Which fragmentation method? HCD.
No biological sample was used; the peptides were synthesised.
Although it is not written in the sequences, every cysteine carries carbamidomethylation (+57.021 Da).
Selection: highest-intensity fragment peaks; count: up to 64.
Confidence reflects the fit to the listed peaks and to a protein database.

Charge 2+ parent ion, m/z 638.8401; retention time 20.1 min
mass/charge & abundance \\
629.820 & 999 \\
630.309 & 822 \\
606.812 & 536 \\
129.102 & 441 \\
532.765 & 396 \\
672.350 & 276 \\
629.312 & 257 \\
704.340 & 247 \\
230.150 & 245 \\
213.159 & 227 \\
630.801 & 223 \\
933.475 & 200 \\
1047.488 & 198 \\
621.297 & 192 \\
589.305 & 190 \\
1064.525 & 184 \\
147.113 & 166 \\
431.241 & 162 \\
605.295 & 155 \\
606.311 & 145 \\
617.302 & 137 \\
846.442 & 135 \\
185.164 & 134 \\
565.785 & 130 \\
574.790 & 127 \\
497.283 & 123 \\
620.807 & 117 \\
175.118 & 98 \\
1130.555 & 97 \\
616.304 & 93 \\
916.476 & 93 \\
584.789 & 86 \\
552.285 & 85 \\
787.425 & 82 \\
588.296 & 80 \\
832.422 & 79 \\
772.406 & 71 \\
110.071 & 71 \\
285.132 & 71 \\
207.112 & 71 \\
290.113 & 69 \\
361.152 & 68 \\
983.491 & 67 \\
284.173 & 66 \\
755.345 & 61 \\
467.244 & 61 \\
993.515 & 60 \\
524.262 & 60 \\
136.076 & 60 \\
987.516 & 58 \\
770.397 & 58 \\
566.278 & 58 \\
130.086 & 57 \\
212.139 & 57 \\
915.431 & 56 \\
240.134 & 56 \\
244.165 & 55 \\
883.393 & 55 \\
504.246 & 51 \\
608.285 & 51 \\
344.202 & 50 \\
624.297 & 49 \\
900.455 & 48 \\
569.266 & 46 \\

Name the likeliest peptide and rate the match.
VLMTKSADFHK
Est. probability: 0.99

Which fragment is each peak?
* 147.113 = y1
* 284.173 = y2
* 431.241 = y3
* 617.302 = y5
* 704.340 = y6
* 832.422 = y7
* 933.475 = y8
* 467.244 = y8++
* 1064.525 = y9
* 532.765 = y9++
* 589.305 = y10++
* 213.159 = b2
* 344.202 = b3
* 846.442 = b8
* 993.515 = b9
* 1130.555 = b10
* 565.785 = b10++
* 129.102 = y1-H2O
* 130.086 = y1-NH3
* 1047.488 = y9-NH3
* 185.164 = a2
* 110.071 = Imm-H

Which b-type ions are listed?
b2, b3, b8, b9 and b10.

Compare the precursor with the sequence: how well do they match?
The error is +0.9 ppm relative to the theoretical m/z of 638.8395.